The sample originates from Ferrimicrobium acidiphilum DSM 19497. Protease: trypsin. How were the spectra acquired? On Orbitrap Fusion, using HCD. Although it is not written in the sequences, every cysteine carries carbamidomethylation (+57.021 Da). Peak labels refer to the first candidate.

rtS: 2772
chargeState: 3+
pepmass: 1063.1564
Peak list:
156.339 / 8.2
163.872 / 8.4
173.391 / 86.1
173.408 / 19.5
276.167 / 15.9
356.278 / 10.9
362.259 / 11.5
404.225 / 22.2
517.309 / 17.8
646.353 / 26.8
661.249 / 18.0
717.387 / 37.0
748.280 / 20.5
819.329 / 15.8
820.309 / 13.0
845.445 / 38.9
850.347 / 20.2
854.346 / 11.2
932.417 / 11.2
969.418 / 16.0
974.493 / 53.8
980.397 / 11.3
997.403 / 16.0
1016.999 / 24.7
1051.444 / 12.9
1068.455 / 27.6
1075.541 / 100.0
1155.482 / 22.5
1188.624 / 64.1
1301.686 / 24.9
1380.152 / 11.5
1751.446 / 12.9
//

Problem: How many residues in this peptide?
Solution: It has 28 residues.

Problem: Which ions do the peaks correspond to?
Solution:
| m/z | ion |
|---|---|
| 1075.54 | y9 |
| 1188.62 | y10 |
| 974.49 | y8 |
| 845.45 | y7 |
| 717.39 | y6 |
| 1068.46 | b9 |
| 646.35 | y5 |
| 1301.69 | y11 |
| 1017.00 | y18 2+ |
| 1155.48 | b10 |
| 404.23 | y3 |
| 850.35 | b7 |
| 661.25 | internal-PDADFD |
| 517.31 | y4 |
| 997.40 | b8 |
| 969.42 | a8 |
| 276.17 | y2 |
| 980.40 | b8-NH3 |

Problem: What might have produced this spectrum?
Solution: FNEVCEAFASPDADFDALLTEQAELQTR
Match probability: 99%

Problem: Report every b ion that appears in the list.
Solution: b7, b8, b9 and b10.

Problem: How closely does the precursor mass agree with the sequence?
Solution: The calculated m/z comes out at 1063.1557, for an error of +0.7 ppm.

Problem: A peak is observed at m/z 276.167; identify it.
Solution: The signal at m/z 276.167 is annotated y2: the last 2 residues (TR), charge 1+.